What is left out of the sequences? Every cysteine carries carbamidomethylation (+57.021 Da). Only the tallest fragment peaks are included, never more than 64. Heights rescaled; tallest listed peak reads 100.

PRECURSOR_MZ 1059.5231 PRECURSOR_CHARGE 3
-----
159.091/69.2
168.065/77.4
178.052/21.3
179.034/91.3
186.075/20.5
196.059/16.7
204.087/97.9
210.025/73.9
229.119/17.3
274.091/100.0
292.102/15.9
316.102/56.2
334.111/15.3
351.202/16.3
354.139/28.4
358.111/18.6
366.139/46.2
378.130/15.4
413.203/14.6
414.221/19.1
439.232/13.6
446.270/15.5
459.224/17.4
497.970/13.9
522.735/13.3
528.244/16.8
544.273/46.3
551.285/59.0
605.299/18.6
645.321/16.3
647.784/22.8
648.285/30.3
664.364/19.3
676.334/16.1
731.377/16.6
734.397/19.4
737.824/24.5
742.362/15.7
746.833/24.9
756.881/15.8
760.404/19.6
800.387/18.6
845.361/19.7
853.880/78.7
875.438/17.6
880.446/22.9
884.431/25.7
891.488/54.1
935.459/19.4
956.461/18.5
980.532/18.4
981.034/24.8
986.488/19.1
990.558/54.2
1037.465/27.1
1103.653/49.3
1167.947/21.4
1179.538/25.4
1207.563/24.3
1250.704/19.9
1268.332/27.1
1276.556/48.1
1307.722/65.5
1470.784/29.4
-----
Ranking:
1. KDRFEHACYSPTVDYGFIVQVISMSVK | confident, 99%
Modifications: only the fixed ones
Monoisotopic mass: 3175.5471 Da
Error: +0.1 ppm
Matched intensity: 36%
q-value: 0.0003
Protein: Complement C4 (LOC106573398, A0ABM3EVL7)
Residues: 1591-1617
Measured neutral mass: 3175.547 Da
Order taken from the database: K1-E5, H6-A7, Y9-S10, P11-T12, V13-D14, S23-K27
Matched peaks: 551.285 = y(5); 664.364 = y(6); 891.488 = y(8); 990.558 = y(9); 1103.653 = y(10); 1250.704 = y(11); 1307.722 = y(12); 1470.784 = y(13); 676.334 = b(5); 884.431 = b(7); 522.735 = b(8) 2+; 647.784 = b(10) 2+; 746.833 = b(12) 2+; 853.880 = b(14) 2+; 1037.465 = b(17) 2+; 1207.563 = b(20) 2+; 1276.556 = b(10)-H2O; 737.824 = b(12)-H2O 2+; 845.361 = b(14)-NH3 2+; 413.203 = int. PTVD; 648.285 = b(10) 2+ iso1

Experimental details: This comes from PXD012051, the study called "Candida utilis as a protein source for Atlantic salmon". Species of origin: Salmo salar. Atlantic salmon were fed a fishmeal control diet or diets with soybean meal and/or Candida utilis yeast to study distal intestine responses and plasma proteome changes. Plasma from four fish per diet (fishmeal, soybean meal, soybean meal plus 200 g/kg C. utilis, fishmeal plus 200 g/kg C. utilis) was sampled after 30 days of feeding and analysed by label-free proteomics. The sample: material: blood plasma. For digestion, trypsin was used. The measurements were made on Q Exactive.